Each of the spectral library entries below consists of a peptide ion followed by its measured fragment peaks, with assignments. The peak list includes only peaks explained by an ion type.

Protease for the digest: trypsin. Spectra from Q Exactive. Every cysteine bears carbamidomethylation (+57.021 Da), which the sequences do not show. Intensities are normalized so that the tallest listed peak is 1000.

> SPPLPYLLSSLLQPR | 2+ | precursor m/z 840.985
<peaks>
  136.076 <207> "imm(Y)"
  157.097 <569> "a2"
  167.081 <67> "b2-H2O"
  175.118 <102> "y1"
  183.149 <103> "PL-CO internal"
  185.092 <441> "b2"
  195.113 <64> "PP internal"
  201.123 <59> "LS internal"
  211.143 <58> "PL internal"
  233.128 <67> "PY-CO internal"
  261.123 <170> "PY internal"
  264.134 <182> "b3-H2O"
  272.171 <107> "y2"
  282.144 <777> "b3"
  308.196 <95> "PPL internal"
  367.234 <179> "a4"
  374.206 <174> "LPY internal"
  395.230 <317> "b4"
  400.229 <73> "y3"
  913.544 <162> "y8"
  1026.619 <69> "y9"
  1286.738 <1000> "y11"
  1399.826 <68> "y12"
  1496.865 <223> "y13"
</peaks>
Certainty: 0.99

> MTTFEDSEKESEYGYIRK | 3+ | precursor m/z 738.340
<peaks>
  120.081 <509> "imm(F)"
  129.103 <699> "y1-H2O"
  130.086 <151> "y1-NH3"
  136.076 <488> "imm(Y)"
  185.093 <245> "TT-H2O internal"
  203.101 <118> "TT internal"
  205.101 <1000> "a2"
  215.085 <556> "b2-H2O"
  221.129 <910> "TF-CO internal"
  233.096 <582> "b2"
  249.124 <456> "TF internal"
  277.118 <170> "FE internal"
  303.213 <163> "y2"
  316.133 <621> "b3-H2O"
  392.144 <167> "FED internal"
  416.296 <156> "y3"
  579.361 <122> "y4"
  636.386 <496> "y5"
  799.450 <411> "y6"
  928.487 <164> "y7"
  1015.525 <504> "y8"
  1144.564 <468> "y9"
  1272.650 <140> "y10"
</peaks>
Certainty: 0.99

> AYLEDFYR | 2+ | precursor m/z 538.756
<peaks>
  120.081 <39> "imm(F)"
  136.076 <1000> "imm(Y)"
  158.093 <28> "y1-NH3"
  175.119 <128> "y1"
  207.113 <775> "a2"
  215.139 <78> "LE-CO internal"
  235.108 <288> "b2"
  243.133 <49> "LE internal"
  249.160 <74> "YL-CO internal"
  277.154 <18> "YL internal"
  321.156 <66> "y2-NH3"
  338.182 <29> "y2"
  358.162 <36> "LED internal"
  392.146 <12> "EDF internal"
  468.225 <19> "y3-NH3"
  485.251 <214> "y3"
  600.277 <180> "y4"
  711.309 <43> "y5-H2O"
  729.320 <262> "y5"
  842.404 <334> "y6"
</peaks>
Certainty: 0.99

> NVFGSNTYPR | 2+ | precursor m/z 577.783
<peaks>
  120.081 <287> "imm(F)"
  136.075 <71> "imm(Y)"
  158.093 <13> "y1-NH3"
  175.119 <135> "y1"
  177.102 <15> "FG-CO internal"
  186.124 <1000> "a2"
  205.097 <18> "FG internal"
  214.119 <217> "b2"
  216.098 <13> "NT internal"
  255.145 <74> "y2-NH3"
  272.171 <85> "y2"
  361.189 <27> "b3"
  435.236 <34> "y3"
  536.280 <31> "y4"
  650.323 <37> "y5"
  737.354 <48> "y6"
  794.379 <219> "y7"
  924.420 <31> "y8-NH3"
  941.448 <473> "y8"
</peaks>
Certainty: 0.99

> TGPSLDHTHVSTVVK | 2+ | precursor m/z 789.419
<peaks>
  110.072 <107> "imm(H)"
  129.102 <1000> "y1-H2O"
  130.087 <321> "y1-NH3"
  147.113 <525> "y1"
  228.171 <92> "y2-H2O"
  246.181 <537> "y2"
  298.139 <182> "SLD-H2O internal"
  316.150 <212> "SLD internal"
  325.152 <105> "b4-H2O"
  413.204 <116> "PSLD internal"
  438.237 <88> "b5-H2O"
  533.328 <219> "y5"
  608.293 <119> "b12-H2O^2+"
  769.464 <132> "y7"
  809.381 <90> "b8"
  870.512 <104> "y8"
  946.441 <113> "b9"
  1007.571 <157> "y9"
  1045.504 <144> "b10"
  1122.591 <152> "y10"
</peaks>
Certainty: 0.99